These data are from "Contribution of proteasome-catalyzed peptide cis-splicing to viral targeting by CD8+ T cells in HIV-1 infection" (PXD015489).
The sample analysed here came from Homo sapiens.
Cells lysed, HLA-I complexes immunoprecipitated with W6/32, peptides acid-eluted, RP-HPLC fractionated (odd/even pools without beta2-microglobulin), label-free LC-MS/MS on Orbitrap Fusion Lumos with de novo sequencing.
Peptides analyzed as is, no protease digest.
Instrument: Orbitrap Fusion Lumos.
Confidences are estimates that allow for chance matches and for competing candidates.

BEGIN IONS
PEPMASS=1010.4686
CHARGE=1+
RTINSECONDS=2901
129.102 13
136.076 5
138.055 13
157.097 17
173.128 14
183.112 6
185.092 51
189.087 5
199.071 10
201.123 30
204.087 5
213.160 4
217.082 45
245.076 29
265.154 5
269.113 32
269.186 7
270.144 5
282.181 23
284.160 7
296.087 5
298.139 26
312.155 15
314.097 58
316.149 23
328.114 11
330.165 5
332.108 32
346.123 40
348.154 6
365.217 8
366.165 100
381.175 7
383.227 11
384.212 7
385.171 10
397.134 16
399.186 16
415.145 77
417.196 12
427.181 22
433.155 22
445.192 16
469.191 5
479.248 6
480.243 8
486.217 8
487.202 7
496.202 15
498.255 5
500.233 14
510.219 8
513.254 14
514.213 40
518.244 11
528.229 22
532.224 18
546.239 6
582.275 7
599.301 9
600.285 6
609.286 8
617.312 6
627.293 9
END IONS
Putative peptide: VTDESIPSY (very strong)
PTMs: none | Calculated mass: 1009.4604 Da | Mass error: +0.9 ppm | Protein match: A-kinase anchor protein 9 (AKAP9, Q99996) | Location: 1790-1798 | Measured neutral mass: 1009.461 Da | Order taken from the database: V1-T2, S8-Y9
Peak identities:
269.113 y2
366.165 y3
479.248 y4
201.123 b2
316.149 b3
445.192 b4
532.224 b5
348.154 y3-H2O
427.181 b4-H2O
514.213 b5-H2O
627.293 b6-H2O
173.128 a2
417.196 a4
312.155 ESI-H2O internal
314.097 DES-H2O internal
328.114 TDE-H2O internal
330.165 ESI internal
332.108 DES internal
346.123 TDE internal
433.155 TDES internal
136.076 immonium Y